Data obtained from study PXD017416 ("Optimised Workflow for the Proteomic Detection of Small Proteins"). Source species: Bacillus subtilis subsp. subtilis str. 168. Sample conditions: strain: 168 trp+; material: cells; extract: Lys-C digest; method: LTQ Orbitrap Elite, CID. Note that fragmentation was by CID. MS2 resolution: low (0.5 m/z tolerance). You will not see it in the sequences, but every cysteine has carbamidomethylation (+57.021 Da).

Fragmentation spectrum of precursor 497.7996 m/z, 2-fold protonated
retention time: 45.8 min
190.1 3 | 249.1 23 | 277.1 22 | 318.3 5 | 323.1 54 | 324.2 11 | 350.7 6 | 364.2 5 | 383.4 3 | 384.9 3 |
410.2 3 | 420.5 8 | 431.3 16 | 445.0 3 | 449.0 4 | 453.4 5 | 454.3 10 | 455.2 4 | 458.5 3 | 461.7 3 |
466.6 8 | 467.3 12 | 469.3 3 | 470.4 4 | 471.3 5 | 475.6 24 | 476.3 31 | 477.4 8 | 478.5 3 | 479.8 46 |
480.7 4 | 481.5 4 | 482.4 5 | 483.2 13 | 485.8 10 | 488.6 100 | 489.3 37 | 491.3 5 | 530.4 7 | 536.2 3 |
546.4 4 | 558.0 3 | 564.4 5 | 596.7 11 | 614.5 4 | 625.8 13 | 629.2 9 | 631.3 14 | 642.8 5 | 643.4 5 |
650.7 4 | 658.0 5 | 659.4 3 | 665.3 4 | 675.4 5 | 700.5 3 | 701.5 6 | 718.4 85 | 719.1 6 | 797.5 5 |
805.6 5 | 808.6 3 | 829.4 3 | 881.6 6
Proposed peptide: not identified
Measured neutral mass: 993.585 Da